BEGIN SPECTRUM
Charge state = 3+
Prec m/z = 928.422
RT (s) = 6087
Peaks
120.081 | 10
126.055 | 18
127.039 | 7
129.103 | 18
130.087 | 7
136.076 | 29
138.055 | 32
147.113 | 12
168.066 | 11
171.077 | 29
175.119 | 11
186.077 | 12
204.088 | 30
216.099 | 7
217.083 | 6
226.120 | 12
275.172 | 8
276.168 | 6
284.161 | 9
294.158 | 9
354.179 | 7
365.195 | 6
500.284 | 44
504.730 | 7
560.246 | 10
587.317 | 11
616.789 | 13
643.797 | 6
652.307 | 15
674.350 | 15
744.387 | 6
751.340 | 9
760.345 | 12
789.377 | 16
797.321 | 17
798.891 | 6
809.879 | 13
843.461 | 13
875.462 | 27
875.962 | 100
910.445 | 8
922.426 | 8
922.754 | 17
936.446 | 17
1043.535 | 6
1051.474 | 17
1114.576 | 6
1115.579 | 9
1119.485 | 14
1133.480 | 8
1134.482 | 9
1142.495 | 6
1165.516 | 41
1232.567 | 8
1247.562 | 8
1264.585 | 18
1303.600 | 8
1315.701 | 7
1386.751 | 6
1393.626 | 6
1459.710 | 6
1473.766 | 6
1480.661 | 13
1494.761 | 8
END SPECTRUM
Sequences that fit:
1. TNDQNHSPPQLASEVNDFDSSPQQK (very strong, 99%)
Modified residues: none
Elemental formula: C115H175N35O46
Calculated mass: 2782.2430 Da
Share of listed intensity explained: 51%
Bond coverage: 16 of 24
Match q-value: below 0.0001
Species: Bombyx mori
Explained peaks: 120.08 Imm-F, 129.10 y1-H2O, 130.09 y1-NH3, 147.11 y1, 216.10 b2, 217.08 internal-SE, 226.12 internal-PQ, 275.17 y2, 354.18 internal-PQQ, 500.28 y4, 560.25 b10(2+), 587.32 y5, 616.79 b11(2+), 643.80 b12-NH3(2+), 652.31 b12(2+), 674.35 y6, 751.34 b14-H2O(2+), 760.35 b14(2+), 789.38 y7, 797.32 b7, 809.88 b15(2+), 922.43 prec-H2O(3+), 922.75 prec-NH3(3+), 936.45 y8, 1051.47 y9, 1119.49 b10, 1133.48 b21-H2O(2+), 1142.50 b21(2+), 1165.52 y10, 1232.57 b11, 1247.56 y11-NH3, 1264.59 y11, 1303.60 b12, 1393.63 y12, 1480.66 y13

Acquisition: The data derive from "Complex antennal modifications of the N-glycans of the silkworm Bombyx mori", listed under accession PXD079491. Material from Bombyx mori was analysed. Experimental condition: extract: HILIC glycopeptide enrichment, trypsin in-solution digest. Enzymatic digestion was performed using trypsin. The fragmentation method was HCD, and the measurements were made on Q Exactive HF.